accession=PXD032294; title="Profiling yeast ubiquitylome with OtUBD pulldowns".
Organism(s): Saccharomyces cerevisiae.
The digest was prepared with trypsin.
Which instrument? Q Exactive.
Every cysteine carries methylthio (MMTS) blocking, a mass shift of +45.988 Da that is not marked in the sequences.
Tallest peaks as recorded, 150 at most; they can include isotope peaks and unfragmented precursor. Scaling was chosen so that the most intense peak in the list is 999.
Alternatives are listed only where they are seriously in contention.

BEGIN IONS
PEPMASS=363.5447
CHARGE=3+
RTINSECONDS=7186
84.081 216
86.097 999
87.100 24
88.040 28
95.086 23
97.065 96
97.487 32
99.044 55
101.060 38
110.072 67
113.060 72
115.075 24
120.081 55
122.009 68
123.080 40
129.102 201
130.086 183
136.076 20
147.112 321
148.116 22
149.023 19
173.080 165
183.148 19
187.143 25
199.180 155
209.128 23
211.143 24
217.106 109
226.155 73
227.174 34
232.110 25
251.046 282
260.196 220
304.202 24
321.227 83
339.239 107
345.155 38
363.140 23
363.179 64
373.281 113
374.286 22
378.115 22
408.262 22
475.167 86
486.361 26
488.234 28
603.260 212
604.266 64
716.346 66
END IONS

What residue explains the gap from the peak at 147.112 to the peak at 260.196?
The gap comes to 113.084. The residue that fits is leucine or isoleucine (L/I), residue mass 113.084.

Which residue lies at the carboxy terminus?
Lysine (K)

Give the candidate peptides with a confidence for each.
KPLCDLIIK (confidence 0.99)

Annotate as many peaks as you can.
* 147.11 = y1+
* 260.20 = y2+
* 373.28 = y3+
* 187.14 = y3++
* 486.36 = y4+
* 226.16 = b2+
* 339.24 = b3+
* 488.23 = b4+
* 603.26 = b5+
* 716.35 = b6+
* 129.10 = y1-H2O+
* 130.09 = y1-NH3+
* 209.13 = b2-NH3+
* 321.23 = b3-H2O+
* 183.15 = int PL-CO
* 199.18 = int LI-CO
* 211.14 = int PL
* 227.17 = int LI
* 378.12 = int LCD
* 475.17 = int PLCD
* 84.08 = immonium K-NH3
* 86.10 = immonium L/I
* 88.04 = immonium D
* 87.10 = immonium L/I 13C
* 148.12 = y1+ 13C
* 374.29 = y3+ 13C
* 604.27 = b5+ 13C